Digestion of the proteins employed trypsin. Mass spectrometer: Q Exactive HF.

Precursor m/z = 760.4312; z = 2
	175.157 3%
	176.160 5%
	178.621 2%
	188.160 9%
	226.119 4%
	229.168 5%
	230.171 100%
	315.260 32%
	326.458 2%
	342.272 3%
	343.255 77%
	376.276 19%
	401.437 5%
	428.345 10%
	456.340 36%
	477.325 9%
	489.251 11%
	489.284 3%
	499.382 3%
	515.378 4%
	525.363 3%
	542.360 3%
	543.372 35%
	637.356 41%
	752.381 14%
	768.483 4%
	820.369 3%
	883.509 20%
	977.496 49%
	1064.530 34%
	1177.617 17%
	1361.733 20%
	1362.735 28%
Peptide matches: {"(tmt)-LISPQDC(cam)TK(tmt)": 0.99}
Modifications: a TMT 6/10/11-plex tag on the N-terminus, carbamidomethylation on C7 and a TMT 6/10/11-plex tag on K9; Calculated mass: 1518.8482 Da; Precursor mass error: -0.2 ppm; Explained intensity: 85%; Cleavages seen: 7 of 8; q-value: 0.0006
Fragment matches: 376.276 -> y1 +K(tmt), 477.325 -> y2 +T, 637.356 -> y3 +C(cam), 752.381 -> y4 +D, 977.496 -> y6 +PQ, 489.251 -> y6 2+, 1064.530 -> y7 +S, 1177.617 -> y8 +I, 343.255 -> b1 +(tmt)-L, 456.340 -> b2 +I, 543.372 -> b3 +S, 768.483 -> b5 +PQ, 883.509 -> b6 +D, 525.363 -> b3-H2O, 315.260 -> a1, 428.345 -> a2, 515.378 -> a3, 226.119 -> PQ internal, 230.171 -> whole tag